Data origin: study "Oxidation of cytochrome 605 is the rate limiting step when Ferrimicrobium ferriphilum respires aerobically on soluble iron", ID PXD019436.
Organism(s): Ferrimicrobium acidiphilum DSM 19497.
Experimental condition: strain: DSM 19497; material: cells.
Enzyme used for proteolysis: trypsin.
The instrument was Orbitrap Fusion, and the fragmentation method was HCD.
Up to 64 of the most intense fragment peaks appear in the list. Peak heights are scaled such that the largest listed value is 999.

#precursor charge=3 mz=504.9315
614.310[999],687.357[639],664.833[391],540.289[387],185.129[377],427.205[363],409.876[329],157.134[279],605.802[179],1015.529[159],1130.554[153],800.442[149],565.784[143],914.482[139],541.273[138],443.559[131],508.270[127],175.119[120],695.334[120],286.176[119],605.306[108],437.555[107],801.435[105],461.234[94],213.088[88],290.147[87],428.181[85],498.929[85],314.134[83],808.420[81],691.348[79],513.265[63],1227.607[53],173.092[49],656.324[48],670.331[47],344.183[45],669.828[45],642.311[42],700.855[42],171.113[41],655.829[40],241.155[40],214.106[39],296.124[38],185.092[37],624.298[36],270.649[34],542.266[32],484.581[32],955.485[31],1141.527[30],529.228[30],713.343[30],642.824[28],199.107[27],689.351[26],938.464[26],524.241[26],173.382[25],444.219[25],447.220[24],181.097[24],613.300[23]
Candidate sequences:
1. LATPDTNIFIHDR: almost certain, 99%
Precursor error: -0.4 ppm; Intensity explained: 86%; Cleavages seen: 11 of 12; Protein's organism: Ferrimicrobium acidiphilum; Order not shown by the fragments: L1-A2
Assignments: y_10++ at 614.310, y_5 at 687.357, y_11++ at 664.833, y_4 at 540.289, b_2 at 185.129, y_3 at 427.205, y_10+++ at 409.876, a_2 at 157.134, y_10-NH3++ at 605.802, y_8 at 1015.529, y_9 at 1130.554, y_6 at 800.442, y_9++ at 565.784, y_7 at 914.482, y_11+++ at 443.559, y_8++ at 508.270, y_1 at 175.119, b_7-H2O at 695.334, b_3 at 286.176, y_10-H2O++ at 605.306, internal-PD at 213.088, y_2 at 290.147, internal-PDTN at 428.181, parent-H2O+++ at 498.929, internal-TPD at 314.134, b_8-H2O at 808.420, y_12-H2O++ at 691.348, y_10 at 1227.607, internal-AT at 173.092, y_11-NH3++ at 656.324, y_5-NH3 at 670.331, y_5++ at 344.183, internal-TP-CO at 171.113, y_11-H2O++ at 655.829, y_3++ at 214.106, internal-TPD-H2O at 296.124, internal-PD-CO at 185.092, y_4++ at 270.649, b_9-H2O at 955.485, b_7 at 713.343, internal-TP at 199.107, internal-TP-H2O at 181.097